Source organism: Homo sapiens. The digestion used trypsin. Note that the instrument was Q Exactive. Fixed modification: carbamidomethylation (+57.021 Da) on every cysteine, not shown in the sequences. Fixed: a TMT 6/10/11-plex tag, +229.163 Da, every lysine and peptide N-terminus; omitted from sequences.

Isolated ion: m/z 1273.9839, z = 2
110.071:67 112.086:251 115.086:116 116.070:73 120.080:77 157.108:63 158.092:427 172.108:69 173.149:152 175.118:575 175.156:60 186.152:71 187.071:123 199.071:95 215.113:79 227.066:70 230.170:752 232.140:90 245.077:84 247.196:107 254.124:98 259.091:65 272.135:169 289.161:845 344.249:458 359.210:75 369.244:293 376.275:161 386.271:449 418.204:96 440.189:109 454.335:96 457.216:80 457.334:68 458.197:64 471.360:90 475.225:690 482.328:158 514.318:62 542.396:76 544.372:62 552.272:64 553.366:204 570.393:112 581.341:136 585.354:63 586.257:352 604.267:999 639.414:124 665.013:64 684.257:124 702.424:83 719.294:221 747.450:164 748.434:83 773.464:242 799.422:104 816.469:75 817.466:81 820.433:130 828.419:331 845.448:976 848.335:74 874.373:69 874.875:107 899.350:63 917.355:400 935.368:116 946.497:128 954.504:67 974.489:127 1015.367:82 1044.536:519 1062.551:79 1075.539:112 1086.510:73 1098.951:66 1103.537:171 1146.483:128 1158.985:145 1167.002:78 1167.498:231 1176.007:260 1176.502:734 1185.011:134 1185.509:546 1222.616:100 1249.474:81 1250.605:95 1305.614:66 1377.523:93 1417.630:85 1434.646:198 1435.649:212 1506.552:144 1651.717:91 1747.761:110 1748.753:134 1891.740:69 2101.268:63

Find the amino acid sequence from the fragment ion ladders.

Precursor at m/z 1273.9839 and 2+, hence neutral mass 2545.953 Da.

y ladder, starting at 19.018 for water plus a proton, read from the C-terminus:
y1 175.118: +156.100 = R
y2 232.140: +57.022 = G
y3 289.161: +57.021 = G
y4 418.204: +129.043 = E
y5 475.225: +57.021 = G
y6 604.267: +129.042 = E
y7 719.294: +115.027 = D
y8 848.335: +129.041 = E
Final y -> MH+: 1698.63 = a gap, left open

b series read N-terminus first; origin at a proton (1.007):
b1 386.271: +385.264 = R with the terminal +229.16
b3 570.393: +184.122 = possibly A + L/I
b5 845.448: +275.055 = possibly C(+57.02) + D
b6 974.489: +129.041 = E
b7 1103.537: +129.048 = E
b8 1250.605: +147.068 = F

From b 1250.605, y 848.335 and the neutral mass: 449.03 = a gap, left open

These singly charged ions give only part of the sequence: R(184.122 Da)(275.055 Da)EEF(449.03 Da)EDEGEGGR.

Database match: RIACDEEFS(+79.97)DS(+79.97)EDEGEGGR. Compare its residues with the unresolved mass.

184.122: IA, 184.121 by calculation
275.055: C(+57.02)D, 275.058 by calculation
449.03: S(+79.97)DS(+79.97), 449.024 by calculation
Its calculated mass is 2545.951 Da, and the precursor gives 2545.953.

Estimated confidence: almost certain
Fragment ions:
ion	m/z
R-NH3 immonium	112.09
F immonium	120.08
y(1)-H2O	157.11
y(1)-NH3	158.09
y(1)	175.12
EG internal	187.07
y(2)-NH3	215.11
DE-H2O internal	227.07
cleaved tag	230.17
y(2)	232.14
DE internal	245.08
EE internal	259.09
y(3)-NH3	272.14
y(3)	289.16
b(1)	386.27
y(4)	418.20
y(5)-H2O	457.22
y(5)-NH3	458.20
a(2)	471.36
y(5)	475.23
b(2)-NH3	482.33
a(3)	542.40
b(3)-NH3	553.37
b(3)	570.39
y(6)-H2O	586.26
y(6)	604.27
y(7)	719.29
b(5)-NH3	828.42
b(5)	845.45
y(8)	848.34
y(9)-H3PO4	917.36
a(6)	946.50
b(6)	974.49
a(7)	1075.54
b(7)-NH3	1086.51
b(7)	1103.54
b(8)	1250.61
b(10)-H3PO4	1434.65
b(10)-H3PO4 isotope	1435.65